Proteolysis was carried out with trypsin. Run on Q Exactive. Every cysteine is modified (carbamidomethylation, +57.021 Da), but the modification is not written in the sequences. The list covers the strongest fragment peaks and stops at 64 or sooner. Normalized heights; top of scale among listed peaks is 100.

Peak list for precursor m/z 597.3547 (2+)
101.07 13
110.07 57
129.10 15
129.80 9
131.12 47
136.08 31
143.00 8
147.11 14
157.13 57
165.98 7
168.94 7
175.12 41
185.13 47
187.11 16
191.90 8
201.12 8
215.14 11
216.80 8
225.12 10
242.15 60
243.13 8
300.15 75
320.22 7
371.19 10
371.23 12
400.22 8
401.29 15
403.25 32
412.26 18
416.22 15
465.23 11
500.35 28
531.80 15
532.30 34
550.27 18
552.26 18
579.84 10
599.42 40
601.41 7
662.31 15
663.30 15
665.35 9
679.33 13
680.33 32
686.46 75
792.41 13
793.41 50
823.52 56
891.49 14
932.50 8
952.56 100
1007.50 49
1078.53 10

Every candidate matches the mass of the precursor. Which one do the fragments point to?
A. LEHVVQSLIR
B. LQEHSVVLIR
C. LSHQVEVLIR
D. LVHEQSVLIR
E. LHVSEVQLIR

B
Compare the matched b and y ions: 4 for A, 11 for B, 5 for C, 4 for D and 3 for E.

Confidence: 0.99
Peak annotations: y1 (175.12); y3 (401.29); y4 (500.35); y5 (599.42); y6 (686.46); y7 (823.52); y7^2+ (412.26); y8 (952.56); b2 (242.15); b3 (371.19); b7 (793.41); y7-H2O^2+ (403.25); y9-H2O^2+ (531.80); y9-NH3^2+ (532.30); b2-NH3 (225.12); SV internal (187.11); imm Q (101.07); imm H (110.07)